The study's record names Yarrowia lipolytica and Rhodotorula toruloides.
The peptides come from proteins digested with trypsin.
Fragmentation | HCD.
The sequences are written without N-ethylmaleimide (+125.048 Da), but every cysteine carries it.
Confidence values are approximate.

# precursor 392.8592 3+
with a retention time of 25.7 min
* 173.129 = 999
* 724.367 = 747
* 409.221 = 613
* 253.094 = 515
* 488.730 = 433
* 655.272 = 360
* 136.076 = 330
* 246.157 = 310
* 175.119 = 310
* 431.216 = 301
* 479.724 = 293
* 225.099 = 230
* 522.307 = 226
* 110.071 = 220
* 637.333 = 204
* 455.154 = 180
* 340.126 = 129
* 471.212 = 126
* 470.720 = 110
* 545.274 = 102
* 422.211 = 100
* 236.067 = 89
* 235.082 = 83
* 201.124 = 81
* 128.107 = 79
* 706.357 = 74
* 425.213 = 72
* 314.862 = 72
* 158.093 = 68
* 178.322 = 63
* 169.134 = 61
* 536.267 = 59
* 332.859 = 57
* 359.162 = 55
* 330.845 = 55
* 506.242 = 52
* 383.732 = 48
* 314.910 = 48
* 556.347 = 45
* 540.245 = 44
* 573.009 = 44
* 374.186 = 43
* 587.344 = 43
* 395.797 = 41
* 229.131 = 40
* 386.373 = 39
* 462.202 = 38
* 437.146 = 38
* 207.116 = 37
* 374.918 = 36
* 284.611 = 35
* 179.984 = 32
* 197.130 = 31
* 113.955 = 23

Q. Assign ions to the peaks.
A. 175.119 y(1) +R, 246.157 y(2) +A, 409.221 y(3) +Y, 522.307 y(4) +I, 637.333 y(5) +D, 724.367 y(6) +S, 431.216 y(7)++ +H, 488.730 y(8)++ +D, 545.274 y(9)++ +I, 201.124 b(2) +SI, 540.245 b(5) +DHS, 655.272 b(6) +D, 158.093 y(1)-NH3, 229.131 y(2)-NH3, 706.357 y(6)-H2O, 422.211 y(7)-H2O++, 479.724 y(8)-H2O++, 536.267 y(9)-H2O++, 173.129 a(2), 225.099 internal-HS, 253.094 internal-DH, 340.126 internal-DHS, 455.154 internal-DHSD, 110.071 imm. H, 136.076 imm. Y

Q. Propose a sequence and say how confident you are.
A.
- SIDHSDIYAR (confidence 99%)

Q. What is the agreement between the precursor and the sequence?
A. Theoretical m/z = 392.8596, thus error = -1.1 ppm.

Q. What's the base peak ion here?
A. The ion at m/z 173.129 is a(2), corresponding to the first 2 residues (SI), charge 1+, minus CO.